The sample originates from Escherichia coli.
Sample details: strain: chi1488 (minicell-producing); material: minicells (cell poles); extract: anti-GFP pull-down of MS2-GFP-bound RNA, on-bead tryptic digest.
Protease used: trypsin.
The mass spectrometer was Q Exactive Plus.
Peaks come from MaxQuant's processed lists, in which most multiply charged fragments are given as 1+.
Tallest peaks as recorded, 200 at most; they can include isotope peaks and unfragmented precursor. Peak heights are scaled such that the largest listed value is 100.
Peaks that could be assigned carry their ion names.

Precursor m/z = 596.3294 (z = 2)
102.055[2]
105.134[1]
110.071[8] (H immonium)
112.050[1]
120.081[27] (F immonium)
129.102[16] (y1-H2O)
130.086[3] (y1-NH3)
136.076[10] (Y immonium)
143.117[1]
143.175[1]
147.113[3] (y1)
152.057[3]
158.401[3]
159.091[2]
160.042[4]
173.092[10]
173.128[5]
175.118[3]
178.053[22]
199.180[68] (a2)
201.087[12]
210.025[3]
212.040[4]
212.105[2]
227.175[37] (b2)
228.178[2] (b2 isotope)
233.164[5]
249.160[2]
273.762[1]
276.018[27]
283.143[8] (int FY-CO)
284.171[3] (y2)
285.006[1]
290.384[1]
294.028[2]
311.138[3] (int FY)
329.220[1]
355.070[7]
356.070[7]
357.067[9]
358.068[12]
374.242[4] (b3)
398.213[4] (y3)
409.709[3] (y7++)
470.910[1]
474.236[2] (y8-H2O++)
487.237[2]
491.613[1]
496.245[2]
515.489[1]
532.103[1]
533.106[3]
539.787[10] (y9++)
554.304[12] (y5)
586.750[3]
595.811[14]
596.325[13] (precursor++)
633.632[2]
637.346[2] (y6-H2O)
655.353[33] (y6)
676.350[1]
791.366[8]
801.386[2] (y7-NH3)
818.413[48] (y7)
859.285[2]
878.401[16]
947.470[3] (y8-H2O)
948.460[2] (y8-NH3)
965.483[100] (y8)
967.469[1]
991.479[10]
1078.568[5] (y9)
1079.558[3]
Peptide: ILFYTGVNHK
P(correct): 99%
Modified residues: none
Formula: C57H86N14O14
Calculated mass: 1190.6448 Da
Precursor mass error: -0.5 ppm
Intensity explained: 65%
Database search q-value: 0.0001
Protein: Elongation factor G (fusA, P0A6N0)
Residues: 30-39
Organism: Escherichia coli
Precursor neutral mass: 1190.644 Da
Residues whose order the peaks leave open: G6-V7